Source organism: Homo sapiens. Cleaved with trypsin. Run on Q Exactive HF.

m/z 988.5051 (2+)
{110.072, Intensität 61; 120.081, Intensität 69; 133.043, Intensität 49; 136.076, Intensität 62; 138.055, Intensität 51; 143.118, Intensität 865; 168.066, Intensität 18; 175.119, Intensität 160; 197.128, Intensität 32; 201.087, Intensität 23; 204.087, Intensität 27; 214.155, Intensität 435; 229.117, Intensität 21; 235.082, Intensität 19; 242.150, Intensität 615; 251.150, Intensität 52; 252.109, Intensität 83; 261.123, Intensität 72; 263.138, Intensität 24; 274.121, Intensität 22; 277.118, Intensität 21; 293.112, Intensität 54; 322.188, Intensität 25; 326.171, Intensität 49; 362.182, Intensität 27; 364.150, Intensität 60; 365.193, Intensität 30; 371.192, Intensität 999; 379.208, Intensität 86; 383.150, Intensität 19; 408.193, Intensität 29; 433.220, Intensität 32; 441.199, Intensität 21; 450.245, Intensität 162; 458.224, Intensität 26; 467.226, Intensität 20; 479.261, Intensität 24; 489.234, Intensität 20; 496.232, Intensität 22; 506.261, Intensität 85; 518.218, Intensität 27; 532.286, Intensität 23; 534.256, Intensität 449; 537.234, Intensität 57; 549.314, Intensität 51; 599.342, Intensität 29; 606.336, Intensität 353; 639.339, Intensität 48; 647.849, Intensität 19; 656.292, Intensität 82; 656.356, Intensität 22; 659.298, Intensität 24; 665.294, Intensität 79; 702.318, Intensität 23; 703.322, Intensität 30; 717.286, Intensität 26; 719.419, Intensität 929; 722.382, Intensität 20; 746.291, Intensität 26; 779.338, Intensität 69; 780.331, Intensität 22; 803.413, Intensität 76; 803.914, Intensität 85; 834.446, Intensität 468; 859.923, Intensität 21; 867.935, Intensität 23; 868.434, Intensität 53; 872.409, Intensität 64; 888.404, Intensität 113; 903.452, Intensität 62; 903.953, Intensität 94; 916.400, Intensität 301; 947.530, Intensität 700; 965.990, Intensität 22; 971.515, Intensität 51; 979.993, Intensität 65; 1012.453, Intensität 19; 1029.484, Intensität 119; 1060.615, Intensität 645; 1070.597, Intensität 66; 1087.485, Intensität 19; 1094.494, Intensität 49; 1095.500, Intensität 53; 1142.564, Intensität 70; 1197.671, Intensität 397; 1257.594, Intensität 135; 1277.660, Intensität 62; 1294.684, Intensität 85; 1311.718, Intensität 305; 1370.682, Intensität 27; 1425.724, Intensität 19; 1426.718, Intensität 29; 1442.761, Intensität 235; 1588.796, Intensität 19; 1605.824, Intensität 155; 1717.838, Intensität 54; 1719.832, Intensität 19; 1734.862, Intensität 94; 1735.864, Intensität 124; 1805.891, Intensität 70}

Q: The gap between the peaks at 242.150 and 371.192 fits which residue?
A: The match is glutamate (E): gap 129.042, residue mass 129.043.

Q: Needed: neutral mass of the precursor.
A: 1974.996 Da, which is the difference m/z − 1.00728 multiplied by 2.

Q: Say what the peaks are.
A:
mz,ion
175.119,y1
322.188,y2
379.208,y3
450.245,y4
549.314,y5
606.336,y6
719.419,y7
834.446,y8
947.530,y9
1060.615,y10
1197.671,y11
599.342,y11 2+
1311.718,y12
656.356,y12 2+
1442.761,y13
1605.824,y14
803.413,y14 2+
1734.862,y15
867.935,y15 2+
1805.891,y16
903.452,y16 2+
242.150,b2
371.192,b3
534.256,b4
665.294,b5
779.338,b6
916.400,b7
1029.484,b8
1142.564,b9
1257.594,b10
1370.682,b11
362.182,y3-NH3
433.220,y4-NH3
532.286,y5-NH3
1294.684,y12-NH3
647.849,y12-NH3 2+
1425.724,y13-NH3
1588.796,y14-NH3
1717.838,y15-NH3
1012.453,b8-NH3
143.118,a1
214.155,a2
506.261,a4
888.404,a7
979.993,parent-NH3 2+
201.087,int. AE
229.117,int. ID
251.150,int. HL
252.109,int. NH
293.112,int. EY
364.150,int. AEY
365.193,int. NHL
383.150,int. MNH
479.261,int. HLID
496.232,int. MNHL
110.072,Imm-H
120.081,Imm-F
136.076,Imm-Y
803.914,y14 2+ iso1
903.953,y16 2+ iso1
1426.718,y13-NH3 iso1
1735.864,y15 iso1

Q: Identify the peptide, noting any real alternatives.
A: (+57.02)-IAEYMNHLIDIGVAGFR
Posterior probability: 0.90